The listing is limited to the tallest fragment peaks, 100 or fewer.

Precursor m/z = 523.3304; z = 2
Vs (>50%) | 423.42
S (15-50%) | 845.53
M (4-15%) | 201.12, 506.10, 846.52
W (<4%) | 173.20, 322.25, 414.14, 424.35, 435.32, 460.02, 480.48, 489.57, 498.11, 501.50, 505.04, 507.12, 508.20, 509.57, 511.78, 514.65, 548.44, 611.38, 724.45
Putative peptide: SIPSLILFR - 0.99
Precursor error: +12.5 ppm
Share of listed intensity explained: 82%
Backbone bonds with an ion: 4 of 8
What each peak is:
- y2, 322.25
- y3, 435.32
- y4, 548.44
- y7, 845.53
- y7²⁺, 423.42
- b2, 201.12
- b6, 611.38
- b7, 724.45
- a2, 173.20
- y7 13C, 846.52

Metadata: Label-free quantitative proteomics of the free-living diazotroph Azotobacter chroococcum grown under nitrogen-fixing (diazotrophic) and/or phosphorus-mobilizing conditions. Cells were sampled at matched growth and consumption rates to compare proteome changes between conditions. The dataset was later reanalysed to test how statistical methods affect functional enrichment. Recorded for this sample: organism: Azotobacter chroococcum; strain: NCIMB 8003; material: cells. Proteins were cut into peptides with trypsin. Instrument: Orbitrap Fusion, CID. MS2 resolution: low (0.5 m/z tolerance).